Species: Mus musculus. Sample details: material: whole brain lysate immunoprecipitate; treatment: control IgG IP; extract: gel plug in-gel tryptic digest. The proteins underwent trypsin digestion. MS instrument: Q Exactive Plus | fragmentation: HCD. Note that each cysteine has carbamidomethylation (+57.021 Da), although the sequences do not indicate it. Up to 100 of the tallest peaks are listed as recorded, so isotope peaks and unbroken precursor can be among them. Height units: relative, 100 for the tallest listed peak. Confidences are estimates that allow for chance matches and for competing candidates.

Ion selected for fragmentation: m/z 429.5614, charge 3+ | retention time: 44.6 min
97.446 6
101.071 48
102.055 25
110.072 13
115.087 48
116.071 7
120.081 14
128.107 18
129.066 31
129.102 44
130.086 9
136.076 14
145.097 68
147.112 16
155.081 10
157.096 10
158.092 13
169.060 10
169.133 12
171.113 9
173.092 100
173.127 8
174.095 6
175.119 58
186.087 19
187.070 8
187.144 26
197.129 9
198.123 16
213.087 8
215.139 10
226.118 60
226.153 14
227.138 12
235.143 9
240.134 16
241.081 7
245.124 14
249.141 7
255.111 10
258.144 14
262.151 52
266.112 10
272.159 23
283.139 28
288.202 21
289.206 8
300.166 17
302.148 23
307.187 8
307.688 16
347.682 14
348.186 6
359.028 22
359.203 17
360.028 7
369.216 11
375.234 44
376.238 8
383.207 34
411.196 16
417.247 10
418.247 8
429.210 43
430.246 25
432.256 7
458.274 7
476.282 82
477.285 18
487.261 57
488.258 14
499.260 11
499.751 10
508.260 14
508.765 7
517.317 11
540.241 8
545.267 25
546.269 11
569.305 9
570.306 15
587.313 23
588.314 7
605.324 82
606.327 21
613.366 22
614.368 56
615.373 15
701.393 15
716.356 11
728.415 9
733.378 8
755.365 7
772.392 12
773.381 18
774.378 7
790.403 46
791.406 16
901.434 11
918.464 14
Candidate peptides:
  TAVPQGQETLSR (99%)
PTMs: none; Elemental formula: C53H91N17O20; Mass error: -0.2 ppm; Share of listed intensity explained: 55%; Bonds covered: 10 of 11; Neutral mass: 1285.662 Da
Peak assignments:
101.07 → immonium Q
102.06 → immonium E
145.10 → a2
155.08 → b2-H2O
158.09 → y1-NH3
169.13 → int(VP-CO)
171.11 → int(AV)
173.09 → b2
174.10 → b2 isotope
175.12 → y1
186.09 → int(QG)
187.14 → int(TL-CO)
197.13 → int(VP)
198.12 → int(PQ-CO)
215.14 → int(TL)
226.12 → int(PQ)
245.12 → y2-NH3
262.15 → y2
272.16 → b3
283.14 → int(PQG)
369.22 → b4
375.23 → y3
376.24 → y3 isotope
411.20 → int(PQGQ)
458.27 → y4-H2O
476.28 → y4
477.29 → y4 isotope
499.26 → y9-H2O++
499.75 → y9-NH3++
508.26 → y9++
508.77 → y9++ isotope
540.24 → int(PQGQE)
587.31 → y5-H2O
588.31 → y5-H2O isotope
605.32 → y5
606.33 → y5 isotope
716.36 → y6-NH3
733.38 → y6
772.39 → y7-H2O
773.38 → y7-NH3
774.38 → y7-NH3 isotope
790.40 → y7
791.41 → y7 isotope
901.43 → y8-NH3
918.46 → y8